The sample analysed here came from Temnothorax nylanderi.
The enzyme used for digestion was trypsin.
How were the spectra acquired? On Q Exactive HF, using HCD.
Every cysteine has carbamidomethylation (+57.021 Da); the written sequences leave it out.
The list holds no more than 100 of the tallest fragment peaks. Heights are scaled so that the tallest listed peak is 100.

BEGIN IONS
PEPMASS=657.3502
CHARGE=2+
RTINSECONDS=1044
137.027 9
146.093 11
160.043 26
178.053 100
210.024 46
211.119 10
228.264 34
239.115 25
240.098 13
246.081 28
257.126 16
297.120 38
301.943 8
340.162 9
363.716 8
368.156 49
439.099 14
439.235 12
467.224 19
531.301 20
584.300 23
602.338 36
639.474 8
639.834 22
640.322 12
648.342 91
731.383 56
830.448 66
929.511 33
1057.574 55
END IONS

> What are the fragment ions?
531.301 = y5 | 602.338 = y6 | 731.383 = y7 | 830.448 = y8 | 929.511 = y9 | 1057.574 = y11 | 257.126 = b2 | 584.300 = b12 2+ | 239.115 = b2-H2O | 240.098 = b2-NH3 | 297.120 = b3-NH3 | 368.156 = b4-NH3 | 467.224 = b5-NH3 | 648.342 = precursor-H2O 2+

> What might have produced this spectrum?
  QQGAVVEAGGNRK (confidence 0.99)

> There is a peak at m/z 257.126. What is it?
The peak at m/z 257.126 is the ion b2, which here means the first 2 residues (QQ), charge 1+.

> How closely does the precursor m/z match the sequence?
Error in ppm: +0.8 (calculated m/z 657.3497).

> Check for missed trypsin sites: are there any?
1 (after R12).

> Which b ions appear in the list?
b2 and b12.